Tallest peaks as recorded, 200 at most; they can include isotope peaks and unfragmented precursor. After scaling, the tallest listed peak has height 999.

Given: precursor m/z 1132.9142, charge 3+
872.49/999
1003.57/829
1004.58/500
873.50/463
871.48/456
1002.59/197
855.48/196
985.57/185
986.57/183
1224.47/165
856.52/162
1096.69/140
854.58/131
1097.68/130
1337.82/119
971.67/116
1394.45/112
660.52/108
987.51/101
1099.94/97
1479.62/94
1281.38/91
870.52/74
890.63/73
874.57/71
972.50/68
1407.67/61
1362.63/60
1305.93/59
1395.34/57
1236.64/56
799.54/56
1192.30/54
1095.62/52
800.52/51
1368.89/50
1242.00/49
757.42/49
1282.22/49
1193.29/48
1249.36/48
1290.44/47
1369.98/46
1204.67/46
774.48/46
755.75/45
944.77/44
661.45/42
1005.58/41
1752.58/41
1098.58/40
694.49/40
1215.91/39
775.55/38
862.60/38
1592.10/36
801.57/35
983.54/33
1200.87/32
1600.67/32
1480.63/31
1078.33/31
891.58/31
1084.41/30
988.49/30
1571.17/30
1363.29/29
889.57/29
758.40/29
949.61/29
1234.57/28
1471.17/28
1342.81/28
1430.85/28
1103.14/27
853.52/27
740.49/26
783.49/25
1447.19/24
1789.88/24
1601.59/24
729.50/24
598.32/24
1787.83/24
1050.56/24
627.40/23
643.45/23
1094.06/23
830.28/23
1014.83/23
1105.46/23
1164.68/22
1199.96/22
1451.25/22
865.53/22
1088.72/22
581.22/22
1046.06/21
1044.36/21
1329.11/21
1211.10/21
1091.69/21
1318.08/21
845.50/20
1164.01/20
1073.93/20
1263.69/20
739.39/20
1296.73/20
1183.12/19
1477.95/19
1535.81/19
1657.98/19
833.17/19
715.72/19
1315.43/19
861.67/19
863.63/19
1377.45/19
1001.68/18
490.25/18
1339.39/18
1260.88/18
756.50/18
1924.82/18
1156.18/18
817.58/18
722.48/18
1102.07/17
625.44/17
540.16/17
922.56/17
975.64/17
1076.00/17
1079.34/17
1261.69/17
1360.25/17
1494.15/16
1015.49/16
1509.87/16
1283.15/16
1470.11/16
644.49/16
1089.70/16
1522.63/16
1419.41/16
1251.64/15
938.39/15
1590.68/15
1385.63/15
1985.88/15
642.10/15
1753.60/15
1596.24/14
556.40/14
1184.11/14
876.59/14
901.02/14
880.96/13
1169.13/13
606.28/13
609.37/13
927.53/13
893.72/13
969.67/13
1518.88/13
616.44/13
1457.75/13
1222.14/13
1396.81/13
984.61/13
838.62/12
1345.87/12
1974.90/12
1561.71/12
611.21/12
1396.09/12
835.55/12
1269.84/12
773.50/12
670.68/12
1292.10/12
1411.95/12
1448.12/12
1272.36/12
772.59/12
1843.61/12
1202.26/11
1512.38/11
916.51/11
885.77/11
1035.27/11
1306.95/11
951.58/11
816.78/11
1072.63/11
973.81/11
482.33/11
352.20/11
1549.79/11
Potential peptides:
1. VPNQGIIINPM(ox)LSDETNIC(cam)N(deam)GKPVDGLTTLR, 0.65
2. VPNQGIIINPM(ox)LSDETN(deam)IC(cam)NGKPVDGLTTLR, 0.10
Peak identities (top candidate):
643.45 → y(6)-NH3
660.52 → y(6)
661.45 → y(6) isotope
871.48 → y(16)-H2O(2+)
949.61 → b(9)
971.67 → y(9)
972.50 → y(9) isotope
1002.59 → y(18)(2+)
1046.06 → y(19)(2+)
1099.94 → y(10) or y(30)(3+)
1224.47 → y(22)(2+)
1281.38 → y(23)(2+)
1394.45 → y(25)(2+)
1479.62 → y(27)(2+)

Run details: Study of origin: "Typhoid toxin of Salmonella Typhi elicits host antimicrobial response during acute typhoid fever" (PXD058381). The sample was taken from Homo sapiens. Recorded for this sample: material: blood plasma, immunodepleted of 14 abundant proteins. Enzyme: trypsin. Measured on LTQ Orbitrap Elite (CID). Expect fragment mass errors of up to 0.5 m/z.